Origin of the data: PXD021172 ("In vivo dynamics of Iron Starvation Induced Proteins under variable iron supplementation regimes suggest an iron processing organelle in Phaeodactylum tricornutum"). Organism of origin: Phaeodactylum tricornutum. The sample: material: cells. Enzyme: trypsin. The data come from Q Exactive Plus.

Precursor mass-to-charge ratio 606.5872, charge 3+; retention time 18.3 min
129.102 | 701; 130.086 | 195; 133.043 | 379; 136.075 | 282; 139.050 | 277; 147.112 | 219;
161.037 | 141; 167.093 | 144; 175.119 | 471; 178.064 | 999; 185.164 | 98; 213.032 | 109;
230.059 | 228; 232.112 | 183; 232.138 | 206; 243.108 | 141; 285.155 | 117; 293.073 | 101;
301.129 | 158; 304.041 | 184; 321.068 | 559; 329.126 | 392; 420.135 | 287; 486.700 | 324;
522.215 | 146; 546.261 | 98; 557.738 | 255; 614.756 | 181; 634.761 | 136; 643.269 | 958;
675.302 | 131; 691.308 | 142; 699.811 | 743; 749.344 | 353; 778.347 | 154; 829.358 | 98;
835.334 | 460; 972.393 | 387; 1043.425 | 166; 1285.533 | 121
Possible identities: {"C[+57.0215]C[+57.0215]VLGNAAHC[+57.0215]EQAD[+57.0215]R": "70%"}
Measured neutral mass: 1816.740 Da
Ion assignments: [(133.04, "a1"), (175.12, "y1"), (243.11, "internal-GNA"), (285.16, "internal-LGN"), (293.07, "a2"), (321.07, "b2"), (420.14, "b3"), (486.70, "y7 2+"), (522.22, "y8 2+"), (546.26, "y4"), (557.74, "y9 2+"), (614.76, "y10 2+"), (634.76, "y11-NH3 2+"), (643.27, "y11 2+"), (675.30, "y5"), (699.81, "y12 2+"), (749.34, "y13 2+"), (829.36, "y14 2+"), (835.33, "y6"), (972.39, "y7"), (1043.43, "y8"), (1285.53, "y11")]